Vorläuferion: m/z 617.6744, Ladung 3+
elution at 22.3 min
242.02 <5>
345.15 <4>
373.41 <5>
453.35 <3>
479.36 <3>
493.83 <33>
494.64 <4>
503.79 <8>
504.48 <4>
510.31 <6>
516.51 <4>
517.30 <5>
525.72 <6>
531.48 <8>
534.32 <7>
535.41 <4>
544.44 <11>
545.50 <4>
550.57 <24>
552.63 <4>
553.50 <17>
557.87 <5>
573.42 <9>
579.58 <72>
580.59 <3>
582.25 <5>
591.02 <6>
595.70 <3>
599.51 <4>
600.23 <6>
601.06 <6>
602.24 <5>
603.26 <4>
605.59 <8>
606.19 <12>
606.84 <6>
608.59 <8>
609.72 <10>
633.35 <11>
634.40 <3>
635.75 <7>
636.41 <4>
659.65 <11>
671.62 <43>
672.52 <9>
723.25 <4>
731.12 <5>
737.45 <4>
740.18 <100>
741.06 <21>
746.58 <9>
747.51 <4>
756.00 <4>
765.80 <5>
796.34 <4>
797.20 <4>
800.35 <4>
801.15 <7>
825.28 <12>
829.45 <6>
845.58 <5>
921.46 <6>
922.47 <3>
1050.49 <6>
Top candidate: DSGIHARPATVLVQTASK (99%)
Mods: none
Chemical formula: C79H135N25O26
Precursor mass error: +0.2 ppm
Bonds covered: 10 of 17
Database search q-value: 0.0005
Organism: Bacillus subtilis
Residues whose order the peaks leave open: G3-I4, A6-R7, P8-A9, Q14-K18
Fragment ions: 534.32 = y5 | 633.35 = y6 +V | 746.58 = y7 +L | 845.58 = y8 +V | 557.87 = y11++ +PAT | 671.62 = y13++ +AR | 740.18 = y14++ +H | 493.83 = y14+++ | 825.28 = y16++ +GI | 550.57 = y16+++ | 579.58 = y17+++ +S | 510.31 = b5 | 737.45 = b7 +AR | 453.35 = b9++ +PA | 503.79 = b10++ +T | 553.50 = b11++ +V | 609.72 = b12++ +L | 659.65 = b13++ +V | 517.30 = y5-NH3 | 544.44 = b11-H2O++ or y16-H2O+++ | 535.41 = y5 iso1 | 634.40 = y6 iso1 | 747.51 = y7 iso1

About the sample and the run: The sample derives from Bacillus subtilis subsp. subtilis str. 168. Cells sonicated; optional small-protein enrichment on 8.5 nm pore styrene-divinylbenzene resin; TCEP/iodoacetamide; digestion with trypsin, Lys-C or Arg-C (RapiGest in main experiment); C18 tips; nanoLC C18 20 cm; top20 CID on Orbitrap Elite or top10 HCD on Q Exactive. Conditions of this sample: strain: 168 trp+; material: cells (intracellular proteins); extract: Lys-C digest; method: LTQ Orbitrap Elite, CID. Protein cleavage by trypsin. The peptide ions were fragmented by CID. Low-resolution MS/MS; allow 0.5 m/z on fragment masses.